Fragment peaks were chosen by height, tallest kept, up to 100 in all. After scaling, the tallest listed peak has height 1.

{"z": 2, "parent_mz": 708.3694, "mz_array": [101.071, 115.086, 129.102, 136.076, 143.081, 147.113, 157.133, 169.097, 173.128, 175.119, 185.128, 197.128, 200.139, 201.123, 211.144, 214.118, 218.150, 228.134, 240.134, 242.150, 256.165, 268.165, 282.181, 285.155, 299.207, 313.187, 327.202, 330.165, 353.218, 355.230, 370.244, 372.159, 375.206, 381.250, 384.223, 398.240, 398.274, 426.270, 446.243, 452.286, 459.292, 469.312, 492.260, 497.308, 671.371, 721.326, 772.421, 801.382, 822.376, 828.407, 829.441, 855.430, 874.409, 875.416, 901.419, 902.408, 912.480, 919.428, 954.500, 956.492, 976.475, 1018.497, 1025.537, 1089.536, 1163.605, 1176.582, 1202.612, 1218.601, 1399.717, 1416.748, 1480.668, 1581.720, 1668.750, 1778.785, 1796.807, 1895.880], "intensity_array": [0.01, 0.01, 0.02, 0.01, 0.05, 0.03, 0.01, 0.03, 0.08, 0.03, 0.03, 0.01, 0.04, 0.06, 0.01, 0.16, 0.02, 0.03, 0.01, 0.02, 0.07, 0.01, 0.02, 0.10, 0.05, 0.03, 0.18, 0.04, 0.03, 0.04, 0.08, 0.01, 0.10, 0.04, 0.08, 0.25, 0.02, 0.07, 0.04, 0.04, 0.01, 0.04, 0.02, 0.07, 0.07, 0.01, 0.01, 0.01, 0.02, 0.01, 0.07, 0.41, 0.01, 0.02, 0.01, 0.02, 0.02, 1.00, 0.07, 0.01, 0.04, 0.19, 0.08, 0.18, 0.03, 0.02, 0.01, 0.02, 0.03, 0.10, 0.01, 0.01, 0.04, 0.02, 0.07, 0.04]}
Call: AAALAVPTNDM[+15.9949]AVR (secure)
Chemical formula: C59H102N18O20S
Matched intensity: 65%
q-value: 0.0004
Precursor neutral mass: 1414.724 Da
Order not fixed by the main ion series: N9-D10, M11-V13
Marked peaks: a_2 = 115.086, b_2 = 143.081, internal-AL-28 = 157.133, y_1 = 175.119, internal-AL = 185.128, internal-VP = 197.128, b_3 = 214.118, internal-AAL = 256.165, internal-AVP = 268.165, a_4 = 299.207, b_4 = 327.202, a_5 = 370.244, internal-LAVP = 381.250, b_5 = 398.240, a_6 = 469.312, y_4 = 492.260, b_6 = 497.308, y_6 = 721.326, y_7 = 822.376, y_8-64 = 855.430, y_8-18 = 901.419, y_8-17 = 902.408, y_8 = 919.428, y_9-64 = 954.500, y_9 = 1018.497, y_10-64 = 1025.537, y_10 = 1089.536, y_11 = 1202.612

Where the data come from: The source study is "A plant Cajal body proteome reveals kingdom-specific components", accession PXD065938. Organism(s): Nicotiana benthamiana. Proteins were cut into peptides with trypsin. Fragment m/z values are singly charged equivalents where a charge could be assigned, and as recorded otherwise.